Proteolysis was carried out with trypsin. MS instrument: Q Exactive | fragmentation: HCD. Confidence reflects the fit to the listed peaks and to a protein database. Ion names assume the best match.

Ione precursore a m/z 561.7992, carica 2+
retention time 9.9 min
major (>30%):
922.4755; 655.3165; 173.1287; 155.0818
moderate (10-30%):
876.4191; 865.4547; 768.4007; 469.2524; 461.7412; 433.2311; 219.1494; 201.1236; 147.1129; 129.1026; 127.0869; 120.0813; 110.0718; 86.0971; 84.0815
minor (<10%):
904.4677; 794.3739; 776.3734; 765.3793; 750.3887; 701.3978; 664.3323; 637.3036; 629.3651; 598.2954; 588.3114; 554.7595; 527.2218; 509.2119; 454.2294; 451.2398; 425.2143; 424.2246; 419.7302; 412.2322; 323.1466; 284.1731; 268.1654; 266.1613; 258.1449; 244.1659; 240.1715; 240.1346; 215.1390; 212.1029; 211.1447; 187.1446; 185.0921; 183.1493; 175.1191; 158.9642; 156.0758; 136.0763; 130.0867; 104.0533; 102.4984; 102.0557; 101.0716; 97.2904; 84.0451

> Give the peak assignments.
y1 +K: 147.1129
y2 +H: 284.1731
y4 +GA: 412.2322
y5 +G: 469.2524
y6 +E: 598.2954
y7 +G: 655.3165
y9 +PL: 865.4547
y9(2+): 433.2311
y10 +G: 922.4755
y10(2+): 461.7412
b2 +TV: 201.1236
b3 +G: 258.1449
y1-H2O: 129.1026
y1-NH3: 130.0867
y2-H2O: 266.1613
y7-H2O: 637.3036
y9-H2O(2+): 424.2246
y10-H2O: 904.4677
b3-H2O: 240.1346
a2: 173.1287
internal GP-CO: 127.0869
internal GP: 155.0818
internal PL-CO: 183.1493
internal PL: 211.1447
internal GPL: 268.1654
internal GGAH: 323.1466
internal PLGEG: 454.2294
imm(E-H2O): 84.0451
imm(K-NH3): 84.0815
imm(L/I): 86.0971
imm(E): 102.0557
imm(H): 110.0718

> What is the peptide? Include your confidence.
1. TVGPLGEGGAHK (almost certain)

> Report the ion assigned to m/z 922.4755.
Assignment for m/z 922.4755: y10, i.e. the last 10 residues (GPLGEGGAHK), charge 1+.

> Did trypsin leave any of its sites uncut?
No missed sites.

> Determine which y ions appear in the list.
y1, y2, y4, y5, y6, y7, y9 and y10.